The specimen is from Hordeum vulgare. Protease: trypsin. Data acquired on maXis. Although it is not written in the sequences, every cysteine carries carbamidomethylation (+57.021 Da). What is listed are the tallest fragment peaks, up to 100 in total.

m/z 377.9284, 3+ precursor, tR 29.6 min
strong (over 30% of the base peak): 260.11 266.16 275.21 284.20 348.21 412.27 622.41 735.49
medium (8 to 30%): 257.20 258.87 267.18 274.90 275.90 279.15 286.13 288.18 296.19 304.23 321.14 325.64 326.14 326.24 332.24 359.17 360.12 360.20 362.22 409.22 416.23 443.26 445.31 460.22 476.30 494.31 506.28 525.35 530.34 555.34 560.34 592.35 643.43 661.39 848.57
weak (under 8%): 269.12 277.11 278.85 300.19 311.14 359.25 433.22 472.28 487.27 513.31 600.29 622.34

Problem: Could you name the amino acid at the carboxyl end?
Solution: That is lysine (K).

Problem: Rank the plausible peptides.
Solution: IAVLLPLHKK
Confidence: 0.99
Also possible: none

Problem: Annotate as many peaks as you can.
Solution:
| m/z | ion |
|---|---|
| 257.20 | y2-H2O |
| 275.21 | y2 |
| 284.20 | b3 |
| 348.21 | internal-PLH |
| 412.27 | y3 |
| 476.30 | internal-PLHK |
| 525.35 | y4 |
| 622.41 | y5 |
| 735.49 | y6 |
| 848.57 | y7 |

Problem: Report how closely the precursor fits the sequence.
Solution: Theory gives m/z 377.9253; the error is then +8.3 ppm.

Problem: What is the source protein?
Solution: Structural maintenance of chromosomes protein (LOC123445020, A0A287M5P6), residues 700 to 709 (not unique: other genes encoding it, 1).